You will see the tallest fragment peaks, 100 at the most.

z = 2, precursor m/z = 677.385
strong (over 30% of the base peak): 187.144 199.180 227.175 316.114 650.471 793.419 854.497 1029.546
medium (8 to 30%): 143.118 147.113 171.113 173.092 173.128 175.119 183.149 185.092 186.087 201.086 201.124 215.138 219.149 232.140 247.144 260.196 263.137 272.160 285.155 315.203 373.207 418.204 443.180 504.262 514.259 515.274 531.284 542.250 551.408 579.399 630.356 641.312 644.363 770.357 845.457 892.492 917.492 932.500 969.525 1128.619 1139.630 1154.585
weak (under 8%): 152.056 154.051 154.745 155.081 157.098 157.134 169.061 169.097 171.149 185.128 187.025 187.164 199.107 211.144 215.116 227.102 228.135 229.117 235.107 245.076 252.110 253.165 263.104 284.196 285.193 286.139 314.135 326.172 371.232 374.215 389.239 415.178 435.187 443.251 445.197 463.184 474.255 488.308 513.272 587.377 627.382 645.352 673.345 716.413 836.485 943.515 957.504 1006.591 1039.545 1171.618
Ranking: {"TLGLDPILGTPEK": "99%"}
Modifications: none
Matched intensity: 23%
Bonds covered: 9 of 12
Protein match: Extra-cytoplasmic solute receptor protein (bug, Q1LG75)
Residues: 292-304
Taxon: Cupriavidus metallidurans
Order not fixed by the main ion series: T1-L2, P6-I7, P11-E12
Assigned peaks: 187.144 [a2]; 854.497 [y8]; 531.284 [y5]; 215.138 [b2]; 272.160 [b3]; 373.207 [y3]; 1139.630 [y11]; 147.113 [y1]; 969.525 [y9]; 644.363 [y6]; 513.272 [y5-H2O]; 474.255 [y4]; 836.485 [y8-H2O]; 286.139 [int. GLD]; 326.172 [int. LDP]; 284.196 [int. LGL]
Another precursor seems to contribute: AEDFVYVLGEGR, charge 2, m/z 677.83; its peaks: 175.119 [y1]; 201.086 [b2]; 232.140 [y2]; 316.114 [b3]; 418.204 [y4]; 463.184 [b4]; 630.356 [y6]; 793.419 [y7]; 892.492 [y8]; 1154.585 [y10]

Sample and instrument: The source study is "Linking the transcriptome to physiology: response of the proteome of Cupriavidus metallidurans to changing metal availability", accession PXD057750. In terms of species, the sample is from Cupriavidus metallidurans CH34. Experimental condition: medium: Tris-buffered mineral salt medium with sodium gluconate. The peptides result from digestion with trypsin. Acquisition: HCD on Orbitrap Exploris 480.